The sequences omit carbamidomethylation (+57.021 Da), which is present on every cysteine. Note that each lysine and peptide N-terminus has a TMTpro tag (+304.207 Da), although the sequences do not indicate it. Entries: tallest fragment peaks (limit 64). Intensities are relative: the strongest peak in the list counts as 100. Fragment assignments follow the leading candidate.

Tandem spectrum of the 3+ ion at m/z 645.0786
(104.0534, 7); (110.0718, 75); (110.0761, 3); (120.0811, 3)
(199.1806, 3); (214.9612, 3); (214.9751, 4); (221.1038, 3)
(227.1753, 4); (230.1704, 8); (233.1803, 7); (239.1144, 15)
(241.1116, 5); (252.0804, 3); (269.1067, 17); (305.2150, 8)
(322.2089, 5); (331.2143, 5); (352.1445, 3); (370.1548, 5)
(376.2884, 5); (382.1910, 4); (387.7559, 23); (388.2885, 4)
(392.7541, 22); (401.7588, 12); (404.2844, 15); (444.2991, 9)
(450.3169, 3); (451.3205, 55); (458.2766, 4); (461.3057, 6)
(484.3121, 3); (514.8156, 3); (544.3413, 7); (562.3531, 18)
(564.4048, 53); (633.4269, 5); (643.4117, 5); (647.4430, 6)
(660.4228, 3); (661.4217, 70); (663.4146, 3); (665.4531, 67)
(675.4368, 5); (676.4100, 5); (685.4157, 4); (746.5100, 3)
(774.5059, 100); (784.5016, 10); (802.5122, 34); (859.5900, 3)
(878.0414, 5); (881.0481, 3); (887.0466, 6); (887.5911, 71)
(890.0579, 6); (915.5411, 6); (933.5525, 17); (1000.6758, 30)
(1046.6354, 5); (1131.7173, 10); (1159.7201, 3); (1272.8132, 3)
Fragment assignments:
451.32	y1 +K
564.40	y2 +L
665.45	y3 +T
802.51	y4 +H
401.76	y4²⁺
933.55	y5 +M
1046.64	y6 +I
1159.72	y7 +L
1272.81	y8 +L
404.28	b1 +V
461.31	b2 +G
562.35	b3 +T
661.42	b4 +V
774.51	b5 +L
887.59	b6 +L
1000.68	b7 +I
1131.72	b8 +M
685.42	b10²⁺ +HT
647.44	y3-H2O
784.50	y4-H2O
392.75	y4-H2O²⁺
915.54	y5-H2O
458.28	y5-H2O²⁺
514.82	y6-H2O²⁺
544.34	b3-H2O
643.41	b4-H2O
676.41	b10-H2O²⁺
376.29	a1
633.43	a4
746.51	a5
859.59	a6
199.18	internal LL-CO
221.10	internal HT-H2O
227.18	internal LL
239.11	internal HT
241.11	internal MH-CO
269.11	internal MH
352.14	internal MHT-H2O
370.15	internal MHT
382.19	internal IMH
104.05	imm. M
110.07	imm. H
305.22	tag ion
Peptide matches:
1. VGTVLLIMHTLK | 0.99
Modifications: only the fixed ones
Chemical formula: C77[13C]14H159N17[15N]4O21S
Calculated mass: 1932.2091 Da
Matched intensity: 88%
Cleavages seen: 11 of 11
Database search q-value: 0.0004
Source protein: Lipopolysaccharide-responsive and beige-like anchor protein (LRBA, P50851)
Location: 611-622
Species: Homo sapiens

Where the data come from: The origin of the sample is Homo sapiens. Sample details: material: cells; health: childhood B cell precursor acute lymphoblastic leukemia; extract: soluble protein after heat treatment; fraction: 56. For digestion, trypsin was used. The mass spectrometer used was Q Exactive HF, with HCD as the fragmentation method.